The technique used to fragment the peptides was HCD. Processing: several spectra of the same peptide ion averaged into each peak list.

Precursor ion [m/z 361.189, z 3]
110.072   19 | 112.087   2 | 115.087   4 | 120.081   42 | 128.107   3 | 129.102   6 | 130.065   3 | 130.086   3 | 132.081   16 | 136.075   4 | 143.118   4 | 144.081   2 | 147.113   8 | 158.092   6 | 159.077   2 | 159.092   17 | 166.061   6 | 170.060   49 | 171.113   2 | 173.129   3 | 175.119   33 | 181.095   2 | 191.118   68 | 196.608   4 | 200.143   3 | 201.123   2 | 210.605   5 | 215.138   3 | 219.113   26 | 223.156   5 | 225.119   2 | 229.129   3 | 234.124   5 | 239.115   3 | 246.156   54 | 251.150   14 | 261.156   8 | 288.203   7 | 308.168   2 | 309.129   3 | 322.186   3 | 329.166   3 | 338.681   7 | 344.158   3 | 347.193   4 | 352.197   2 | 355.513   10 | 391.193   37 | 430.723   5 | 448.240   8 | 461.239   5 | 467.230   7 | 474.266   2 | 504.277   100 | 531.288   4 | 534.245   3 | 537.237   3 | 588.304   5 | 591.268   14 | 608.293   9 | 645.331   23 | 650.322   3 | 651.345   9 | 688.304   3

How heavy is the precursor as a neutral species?
1080.545 Da, i.e. (m/z − 1.00728) × 3.

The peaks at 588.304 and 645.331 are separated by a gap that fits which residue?
The step is 57.027; glycine (G) has residue mass 57.021 and matches it.

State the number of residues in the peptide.
It contains 10 residues.

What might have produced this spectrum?
WLHGGGIDAR [0.99]

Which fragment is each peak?
110.072  H immonium
112.087  R-NH3 immonium
158.092  y1-NH3+
159.092  W immonium
175.119  y1+
181.095  y3++
229.129  y2-NH3+
246.156  y2+
308.168  LHG internal
309.129  HGGG internal
344.158  y3-NH3+
355.513  parent-NH3+++
448.240  y9++
474.266  y4+
531.288  y5+
588.304  y6+
608.293  b6+
645.331  y7+

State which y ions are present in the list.
y1, y2, y3, y4, y5, y6, y7 and y9.

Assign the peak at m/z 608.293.
It is b6+ at m/z 608.293: the first 6 residues (WLHGGG), charge 1+.